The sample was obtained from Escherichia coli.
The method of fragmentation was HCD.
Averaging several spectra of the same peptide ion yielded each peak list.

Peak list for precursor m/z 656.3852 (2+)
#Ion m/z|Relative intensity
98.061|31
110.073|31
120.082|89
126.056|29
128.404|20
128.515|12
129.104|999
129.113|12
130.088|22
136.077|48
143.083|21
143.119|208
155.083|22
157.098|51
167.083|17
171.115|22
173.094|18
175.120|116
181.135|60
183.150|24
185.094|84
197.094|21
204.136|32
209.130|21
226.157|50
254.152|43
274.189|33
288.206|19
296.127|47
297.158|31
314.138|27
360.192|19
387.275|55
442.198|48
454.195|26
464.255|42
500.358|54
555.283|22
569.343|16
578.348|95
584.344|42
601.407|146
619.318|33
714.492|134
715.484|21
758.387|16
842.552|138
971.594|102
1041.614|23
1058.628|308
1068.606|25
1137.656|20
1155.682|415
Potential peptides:
1) (cam)-VPSEQLTLLVR (high, 99%)
Modified residues: carbamidomethylation on the N-terminus; Molecular formula: C58H102N16O18; Calculated monoisotopic mass: 1310.7558 Da; Cleavages seen: 10 of 10; Taxon: Escherichia coli; Order not shown by the fragments: none
Peak assignments: 129.104 (a(1)), 1155.682 (y(10)), 1058.628 (y(9)), 601.407 (y(5)), 842.552 (y(7)), 714.492 (y(6)), 175.120 (y(1)), 971.594 (y(8)), 578.348 (y(10)++), 185.094 (PS internal), 387.275 (y(3)), 500.358 (y(4)), 157.098 (b(1)), 226.157 (a(2)), 442.198 (PSEQ internal), 296.127 (PSE-H2O internal), 254.152 (b(2)), 274.189 (y(2)), 314.138 (PSE internal), 555.283 (PSEQL internal), 715.484 (y(6) M+1), 1137.656 (b(10)), 167.083 (PS-H2O internal), 569.343 (y(10)-H2O++), 129.113 (immonium R)